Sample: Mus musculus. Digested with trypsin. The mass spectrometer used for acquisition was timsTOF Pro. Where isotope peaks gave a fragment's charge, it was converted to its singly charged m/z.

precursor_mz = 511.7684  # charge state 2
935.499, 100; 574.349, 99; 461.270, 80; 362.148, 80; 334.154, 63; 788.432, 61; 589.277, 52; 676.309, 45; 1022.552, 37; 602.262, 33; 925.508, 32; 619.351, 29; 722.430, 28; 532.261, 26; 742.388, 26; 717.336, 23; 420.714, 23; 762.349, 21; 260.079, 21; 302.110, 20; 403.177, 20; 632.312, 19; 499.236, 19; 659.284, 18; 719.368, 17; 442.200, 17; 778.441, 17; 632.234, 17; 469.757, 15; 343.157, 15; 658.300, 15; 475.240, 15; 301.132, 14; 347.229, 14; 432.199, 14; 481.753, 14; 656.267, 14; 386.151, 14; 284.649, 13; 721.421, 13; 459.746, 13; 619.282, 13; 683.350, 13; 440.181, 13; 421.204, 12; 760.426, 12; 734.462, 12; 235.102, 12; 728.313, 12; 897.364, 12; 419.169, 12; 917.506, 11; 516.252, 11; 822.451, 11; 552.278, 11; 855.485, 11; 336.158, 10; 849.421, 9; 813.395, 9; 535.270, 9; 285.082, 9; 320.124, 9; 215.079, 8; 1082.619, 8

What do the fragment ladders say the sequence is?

In neutral form, the 2+ precursor at m/z 511.7684 has a mass of 1021.522 Da.

y ions in order from the C-terminus, measured from water plus a proton (19.018):
y(n) 347.229: +328.211 = a gap, left open
y(n) 461.270: +114.041 = maybe N, or G + G
y(n) 574.349: +113.079 = L/I
y(n) 721.421: +147.072 = F
y(n) 778.441: +57.020 = G
y(n) 925.508: +147.067 = F
From the last y ion to the intact peptide (MH+): 97.02 = N(-17.03)

Here is the b series, read from the N-terminus and starting from a proton (1.007):
b(n) 302.110: +301.103 = a gap, perhaps D + W
b(n) 619.282: +317.172 = a gap, left open
b(n) 676.309: +57.027 = G
Beyond the last b ion, up to the whole peptide (MH+, less water): 328.21 = a gap, left open

Across the two ladders, b 619.282 to the complement of y 461.270: 57.02 = G

The steps fix N[Ammonia-loss]FGFLGG[gap 328.211], where a mass stands for residues that they leave open. Read L as L or I.

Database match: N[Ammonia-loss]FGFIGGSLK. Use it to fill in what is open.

328.211 Da is SLK, whose residues add up to 328.211.
The peptide's calculated mass is 1021.523 Da.

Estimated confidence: 0.90
Annotated peaks: {"285.082": "b3-NH3+", "302.110": "b3+", "347.229": "y3+", "461.270": "y5+", "574.349": "y6+", "602.262": "b6-NH3+", "619.282": "b6+", "658.300": "b7-H2O+", "659.284": "b7-NH3+", "676.309": "b7+", "721.421": "y7+", "760.426": "y8-H2O+", "778.441": "y8+", "925.508": "y9+"}